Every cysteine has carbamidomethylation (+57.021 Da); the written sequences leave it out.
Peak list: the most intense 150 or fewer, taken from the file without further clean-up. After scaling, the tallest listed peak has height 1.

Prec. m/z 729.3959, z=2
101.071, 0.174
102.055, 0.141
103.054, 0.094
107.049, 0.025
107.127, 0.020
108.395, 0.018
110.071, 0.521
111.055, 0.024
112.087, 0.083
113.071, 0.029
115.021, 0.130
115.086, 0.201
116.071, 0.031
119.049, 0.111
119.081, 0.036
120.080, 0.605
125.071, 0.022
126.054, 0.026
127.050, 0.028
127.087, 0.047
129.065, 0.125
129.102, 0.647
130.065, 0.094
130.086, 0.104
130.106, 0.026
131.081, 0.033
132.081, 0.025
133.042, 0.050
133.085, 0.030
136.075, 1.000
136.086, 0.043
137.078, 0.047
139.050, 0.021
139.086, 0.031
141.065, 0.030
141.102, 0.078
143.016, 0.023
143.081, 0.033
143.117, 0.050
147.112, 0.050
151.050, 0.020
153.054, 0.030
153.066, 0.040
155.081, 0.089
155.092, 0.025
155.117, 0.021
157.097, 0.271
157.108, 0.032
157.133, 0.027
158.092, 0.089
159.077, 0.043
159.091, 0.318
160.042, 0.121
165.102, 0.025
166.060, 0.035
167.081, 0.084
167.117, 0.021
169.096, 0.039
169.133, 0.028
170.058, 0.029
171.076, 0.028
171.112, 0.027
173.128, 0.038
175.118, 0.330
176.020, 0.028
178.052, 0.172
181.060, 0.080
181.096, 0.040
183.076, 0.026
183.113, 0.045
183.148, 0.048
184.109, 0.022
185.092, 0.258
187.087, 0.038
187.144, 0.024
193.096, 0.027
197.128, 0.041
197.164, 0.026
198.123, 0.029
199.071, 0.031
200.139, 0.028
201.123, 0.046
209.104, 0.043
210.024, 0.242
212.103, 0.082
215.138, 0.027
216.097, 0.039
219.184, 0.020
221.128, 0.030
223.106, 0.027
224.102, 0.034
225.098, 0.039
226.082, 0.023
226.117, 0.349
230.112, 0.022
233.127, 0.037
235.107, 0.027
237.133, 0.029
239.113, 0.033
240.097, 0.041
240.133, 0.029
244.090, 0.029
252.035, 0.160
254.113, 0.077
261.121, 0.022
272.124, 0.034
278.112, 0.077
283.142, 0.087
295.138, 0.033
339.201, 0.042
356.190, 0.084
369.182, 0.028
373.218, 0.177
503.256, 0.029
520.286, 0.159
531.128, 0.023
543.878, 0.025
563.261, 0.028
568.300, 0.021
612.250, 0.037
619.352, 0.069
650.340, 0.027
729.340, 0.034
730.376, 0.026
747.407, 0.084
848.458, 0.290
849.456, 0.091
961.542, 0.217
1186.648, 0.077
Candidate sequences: {"SPSPQITQVFPTR": "90%"}
Modified residues: none
Chemical formula: C65H104N18O20
Calculated monoisotopic mass: 1456.7674 Da
Matched intensity: 31%
Bond coverage: 9 of 12
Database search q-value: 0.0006
Neutral mass: 1456.777 Da
Order taken from the database: S1-P2, P4-Q5, P11-T12
Identified fragments: Imm-F = 120.080, y1 = 175.118, y7 = 848.458, a2 = 157.097, b2 = 185.092, y8 = 961.542, y3 = 373.218, Imm-Q = 101.071, y4 = 520.286, y7 isotope = 849.456, y1-NH3 = 158.092, b2-H2O = 167.081, y6 = 747.407, y3-NH3 = 356.190, Imm-R-NH3 = 112.087, b3-H2O = 254.113, y10 = 1186.648, y5 = 619.352, PQI internal = 339.201, b3 = 272.124, y1-H2O = 157.108, y4-NH3 = 503.256

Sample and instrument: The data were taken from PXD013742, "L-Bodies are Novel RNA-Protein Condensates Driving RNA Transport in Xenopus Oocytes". This one is from Xenopus laevis. Recorded for this sample: material: oocyte lysate, cross-linked, size-exclusion void-volume fractions; time: stage II oocyte. Cleaved with trypsin. Spectra were acquired on Q Exactive.